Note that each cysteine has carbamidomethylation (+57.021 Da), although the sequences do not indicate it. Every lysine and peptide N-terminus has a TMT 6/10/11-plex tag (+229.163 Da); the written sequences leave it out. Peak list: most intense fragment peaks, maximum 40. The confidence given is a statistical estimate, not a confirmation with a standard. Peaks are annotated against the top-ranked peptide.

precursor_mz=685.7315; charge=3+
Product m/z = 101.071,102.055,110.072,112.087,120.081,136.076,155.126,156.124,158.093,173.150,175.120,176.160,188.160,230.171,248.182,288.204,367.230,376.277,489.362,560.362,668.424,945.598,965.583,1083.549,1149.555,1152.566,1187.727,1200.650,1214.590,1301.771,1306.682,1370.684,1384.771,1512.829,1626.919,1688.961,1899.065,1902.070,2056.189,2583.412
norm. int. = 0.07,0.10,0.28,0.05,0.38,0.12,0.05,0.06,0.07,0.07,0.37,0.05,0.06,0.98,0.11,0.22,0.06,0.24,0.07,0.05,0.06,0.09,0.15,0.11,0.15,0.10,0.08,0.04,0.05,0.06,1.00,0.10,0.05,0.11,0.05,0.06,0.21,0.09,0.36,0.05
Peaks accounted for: 101.07 -> imm. Q, 102.06 -> imm. E, 110.07 -> imm. H, 112.09 -> imm. R-NH3, 158.09 -> y_1-NH3, 175.12 -> y_1, 230.17 -> cleaved tag, 367.23 -> b_1, 1200.65 -> b_6, 1384.77 -> b_8, 1512.83 -> b_9, 1688.96 -> y_13
Match: HMESEKLAQILAAR - 0.90
PTMs: only the fixed ones; Formula: C84[13C]8H157N23[15N]2O25S; Precursor mass error: +0.7 ppm; Share of listed intensity explained: 35%; Cleavages seen: 5 of 13; Protein: Deubiquitinase OTUD6B (OTUD6B, Q8N6M0); Position in protein: 132-145; Organism: Homo sapiens

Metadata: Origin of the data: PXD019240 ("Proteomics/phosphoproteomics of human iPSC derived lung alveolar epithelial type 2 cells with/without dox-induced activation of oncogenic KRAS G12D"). The biological material was derived from Homo sapiens. Sample details: strain: iPSC line with NKX2-1 GFP and SFTPC tdTomato reporters; material: iPSC-derived alveolar epithelial type 2 cells; genotype: doxycycline-inducible KRAS G12D in AAVS1; extract: whole proteome; tmt mix: doxycycline vs vehicle. The digestion used trypsin. Note that the instrument was Q Exactive HF-X. Note that fragments of known charge are reported as if singly charged.